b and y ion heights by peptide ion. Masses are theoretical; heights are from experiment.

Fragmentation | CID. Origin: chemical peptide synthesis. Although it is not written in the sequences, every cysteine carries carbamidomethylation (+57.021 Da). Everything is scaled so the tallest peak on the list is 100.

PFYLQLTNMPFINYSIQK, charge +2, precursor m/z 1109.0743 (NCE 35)
388.2554|6 y3+
408.1918|26 b3+
475.2875|29 y4+
521.2758|21 b4+
555.3031|1 y9++
638.3508|25 y5+
649.3344|41 b5+
728.3687|1 y12++
752.3937|82 y6+
762.4185|54 b6+
863.4662|23 b7+
865.4778|34 y7+
977.5091|39 b8+
987.0137|2 y16++
1012.5462|11 y8+
1060.5479|2 y17++
1109.5990|5 y9+
1205.6023|4 b10+
1240.6394|88 y10+
1352.6708|7 b11+
1354.6824|82 y11+
1455.7301|100 y12+
1465.7548|25 b12+
1568.8141|49 y13+
1579.7977|7 b13+
1696.8727|19 y14+
1742.8611|8 b14+
1809.9568|8 y15+
1829.8931|2 b15+
1942.9772|4 b16+
1973.0201|1 y16+

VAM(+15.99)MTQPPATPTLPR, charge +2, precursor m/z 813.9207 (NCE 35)
272.1717|4 y2+
318.1482|1 b3+
378.2242|1 y7++
385.2558|1 y3+
426.7505|1 y8++
449.1887|2 b4+
475.2769|1 y9++
486.3035|1 y4+
539.3062|1 y10++
550.2364|5 b5+
583.3562|21 y5+
655.3503|1 y12++
678.2949|46 b6+
684.4039|6 y6+
728.8680|3 y13++
755.4410|1 y7+
764.3865|1 y14++
775.3477|3 b7+
852.4938|4 y8+
872.4005|1 b8+
943.4376|4 b9+
949.5466|100 y9+
1044.4852|14 b10+
1077.6051|8 y10+
1141.5381|1 b11+
1178.6528|3 y11+
1242.5857|1 b12+
1309.6932|2 y12+
1355.6698|8 b13+
1452.7225|1 b14+

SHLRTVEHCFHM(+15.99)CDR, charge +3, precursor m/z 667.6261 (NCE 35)
225.0982|8 b2+
225.5919|8 y3++
290.1459|5 y2+
298.1692|10 b5++
299.1096|3 y4++
338.1823|5 b3+
367.6391|6 y5++
412.2247|9 b7++
441.1733|6 y6++
450.1765|16 y3+
480.7541|42 b8++
494.2834|10 b4+
521.1886|48 y7++
560.7695|71 b9++
589.7181|59 y8++
595.3311|26 b5+
597.2119|36 y4+
634.3036|50 b10++
654.2394|15 y9++
694.3995|15 b6+
702.8331|25 b11++
703.7736|23 y10++
734.2709|45 y5+
754.2974|11 y11++
776.3508|12 b12++
823.4421|79 b7+
832.3480|9 y12++
856.3661|10 b13++
881.3393|74 y6+
888.8900|13 y13++
913.8796|100 b14++
957.4194|2 y14++
960.5010|47 b8+
1041.3699|19 y7+
1120.5316|6 b9+
1178.4288|4 y8+
1267.6001|9 b10+
1307.4714|1 y9+
1404.6589|1 b11+

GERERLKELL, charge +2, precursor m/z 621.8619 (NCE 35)
187.0713|1 b2+
245.1860|5 y2+
308.2074|1 y5++
314.6617|4 b5++
343.1725|11 b3+
371.2037|8 b6++
374.2286|1 y3+
386.2580|1 y6++
435.2512|47 b7++
472.2150|27 b4+
499.7725|53 b8++
502.3235|7 y4+
528.8298|100 y8++
556.3146|49 b9++
593.3511|10 y9++
615.4076|3 y5+
628.3162|2 b5+
741.4002|7 b6+
771.5087|26 y6+
869.4952|3 b7+
900.5513|9 y7+
998.5378|2 b8+
1111.6218|1 b9+

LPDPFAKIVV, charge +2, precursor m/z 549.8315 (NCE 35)
211.1441|7 b2+
217.1547|16 y2+
265.1891|1 y5++
326.1711|43 b3+
330.2387|2 y3+
338.7232|1 y6++
385.2158|4 b7++
387.2496|13 y7++
423.2238|1 b4+
441.7578|16 b8++
444.7631|17 y8++
458.3337|7 y4+
491.2920|91 b9++
493.2895|100 y9++
529.3708|11 y5+
570.2922|6 b5+
641.3293|20 b6+
676.4392|6 y6+
769.4243|29 b7+
773.4920|74 y7+
882.5084|27 b8+
888.5189|25 y8+
981.5768|24 b9+
985.5717|5 y9+

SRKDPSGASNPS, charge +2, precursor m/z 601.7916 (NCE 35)
203.1026|76 y2+
244.1404|1 b2+
317.1456|3 y3+
372.2354|5 b3+
400.2065|1 b8++
443.7225|12 b9++
480.2251|1 y10++
487.2623|78 b4+
500.7440|99 b10++
532.2361|15 y6+
549.2703|50 b11++
558.2756|25 y11++
671.3471|5 b6+
716.3210|47 y8+
728.3686|5 b7+
799.4057|29 b8+
831.3479|11 y9+
886.4377|14 b9+
1000.4807|100 b10+

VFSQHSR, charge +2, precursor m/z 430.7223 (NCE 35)
175.1190|45 y1+
247.1441|23 b2+
262.1510|20 y2+
264.1379|2 y4++
300.1505|10 b5++
307.6539|35 y5++
334.1761|7 b3+
343.6665|5 b6++
381.1881|62 y6++
399.2099|34 y3+
462.2347|2 b4+
527.2685|14 y4+
599.2936|19 b5+
614.3005|100 y5+
686.3256|4 b6+
761.3689|6 y6+

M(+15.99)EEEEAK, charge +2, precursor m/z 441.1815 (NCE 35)
147.1128|37 y1+
218.1499|77 y2+
277.0853|27 b2+
303.1425|8 y5++
347.1925|36 y3+
406.1279|49 b3+
476.2351|45 y4+
535.1705|48 b4+
605.2777|100 y5+
664.2131|47 b5+
734.3203|53 y6+
735.2502|40 b6+

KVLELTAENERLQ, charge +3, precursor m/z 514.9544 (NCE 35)
147.0764|3 y1+
171.1310|1 b3++
228.1707|2 b2+
235.6523|1 b4++
260.1605|17 y2+
273.1557|1 y4++
292.1943|1 b5++
330.1772|20 y5++
341.2547|7 b3+
342.7182|10 b6++
378.2367|7 b7++
394.6985|13 y6++
416.2616|27 y3+
430.2170|16 y7++
442.7580|42 b8++
470.2973|11 b4+
480.7409|17 y8++
499.7795|15 b9++
537.2829|7 y9++
545.3042|29 y4+
564.3008|26 b10++
583.3813|31 b5+
601.8042|6 y10++
642.3513|53 b11++
658.3463|3 y11++
659.3471|55 y5+
684.4291|29 b6+
698.8934|100 b12++
707.8804|3 y12++
755.4662|26 b7+
788.3897|16 y6+
859.4268|6 y7+
884.5088|13 b8+
960.4745|1 y8+
998.5517|1 b9+
1127.5942|1 b10+
1202.6012|1 y10+